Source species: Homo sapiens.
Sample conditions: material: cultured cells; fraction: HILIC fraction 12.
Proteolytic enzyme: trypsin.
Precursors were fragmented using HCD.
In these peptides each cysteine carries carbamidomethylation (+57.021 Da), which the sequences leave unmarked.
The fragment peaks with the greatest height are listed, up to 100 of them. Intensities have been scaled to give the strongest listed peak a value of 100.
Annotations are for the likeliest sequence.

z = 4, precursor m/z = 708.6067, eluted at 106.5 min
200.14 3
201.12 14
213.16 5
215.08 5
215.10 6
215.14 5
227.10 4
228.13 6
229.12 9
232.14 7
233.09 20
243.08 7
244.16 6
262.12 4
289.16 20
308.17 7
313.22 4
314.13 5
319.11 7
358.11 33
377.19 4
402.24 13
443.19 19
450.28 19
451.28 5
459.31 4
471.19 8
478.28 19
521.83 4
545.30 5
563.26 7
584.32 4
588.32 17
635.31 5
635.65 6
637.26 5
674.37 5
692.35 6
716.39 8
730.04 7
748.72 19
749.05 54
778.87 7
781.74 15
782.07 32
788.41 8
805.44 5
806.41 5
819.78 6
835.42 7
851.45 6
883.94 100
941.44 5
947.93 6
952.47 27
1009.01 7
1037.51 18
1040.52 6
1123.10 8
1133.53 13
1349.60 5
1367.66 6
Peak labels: 545.30 (y4), 778.87 (y12 2+), 835.42 (y13 2+ +L), 883.94 (y14 2+ +P), 952.47 (y15 2+ +H), 635.31 (y15 3+), 1009.01 (y16 2+ +L), 1037.51 (y17 2+ +G), 748.72 (y19 3+ +GL), 781.74 (y20 3+ +V), 243.08 (b2-H2O), 358.11 (b3-H2O), 471.19 (b4-H2O), 233.09 (a2), 228.13 (internal GLG), 308.17 (internal GLH), 782.07 (y20 3+ M+1)
Plausible peptides:
- EMDLVGLGLHPLFSSRFEEEELQR - 90%
Theoretical neutral mass: 2830.3960 Da
Share of listed intensity explained: 45%
From protein: ATP-dependent RNA helicase DDX54 (DDX54, Q8TDD1)
Measured neutral mass: 2830.398 Da
Residues the ladder does not order: E1-L4, G6-L7, F13-E20, E21-R24